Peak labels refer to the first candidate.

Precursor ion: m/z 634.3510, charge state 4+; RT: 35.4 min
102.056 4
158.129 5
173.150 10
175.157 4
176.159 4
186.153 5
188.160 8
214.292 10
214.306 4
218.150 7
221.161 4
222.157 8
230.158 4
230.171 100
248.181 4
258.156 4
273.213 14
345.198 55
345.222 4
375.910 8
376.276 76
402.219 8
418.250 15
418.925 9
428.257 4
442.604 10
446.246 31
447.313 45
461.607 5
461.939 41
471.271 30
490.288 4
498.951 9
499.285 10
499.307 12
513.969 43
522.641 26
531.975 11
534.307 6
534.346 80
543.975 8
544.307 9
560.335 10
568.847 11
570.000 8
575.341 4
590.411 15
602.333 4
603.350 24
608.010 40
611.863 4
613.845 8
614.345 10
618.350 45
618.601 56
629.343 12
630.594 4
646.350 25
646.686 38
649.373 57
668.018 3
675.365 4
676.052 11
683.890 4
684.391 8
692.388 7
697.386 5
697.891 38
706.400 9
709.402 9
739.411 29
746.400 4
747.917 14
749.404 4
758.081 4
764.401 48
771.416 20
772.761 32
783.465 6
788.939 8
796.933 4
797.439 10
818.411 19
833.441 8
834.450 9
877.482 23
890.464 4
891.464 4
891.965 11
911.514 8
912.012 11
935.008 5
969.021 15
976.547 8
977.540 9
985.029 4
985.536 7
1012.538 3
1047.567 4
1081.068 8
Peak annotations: {"cleaved tag": 230.171, "y3+": 534.346, "y1+": 376.276, "y4+": 649.373, "prec-CH4SO++++ M+1": 618.601, "b1+": 345.198, "y5+": 764.401, "y2+": 447.313, "prec-CH4SO++++": 618.350, "b8-NH3++": 697.891, "b2+": 446.246, "b8+++": 471.271, "y6+": 877.482, "a2+": 418.250, "b12+++": 629.343, "b5++": 499.307, "b6-NH3++": 568.847, "b8++": 706.400, "y7+": 976.547, "b7+++": 428.257, "imm(E)": 102.056}
Best candidate: [TMT6plex]-DTPPK[TMT6plex]REEM[Oxidation]VLDDSAK[TMT6plex]
Reliability: 0.99
Modifications: a TMT 6/10/11-plex tag on the N-terminus, a TMT 6/10/11-plex tag on K5, oxidation on M9 and a TMT 6/10/11-plex tag on K16
Elemental formula: C100[13C]12H187N24[15N]3O36S
Theoretical neutral mass: 2533.3666 Da
Mass error: +3.3 ppm
Matched intensity: 48%
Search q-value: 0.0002
From protein: Sarcoplasmic/endoplasmic reticulum calcium ATPase 1 (Atp2a1, Q8R429)
Observed mass: 2533.375 Da

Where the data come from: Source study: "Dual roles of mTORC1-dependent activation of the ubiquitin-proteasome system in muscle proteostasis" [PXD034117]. Material from Mus musculus was analysed. Sample conditions: material: skeletal muscle. Protein cleavage by trypsin. The mass spectrometer used for acquisition was Q Exactive HF.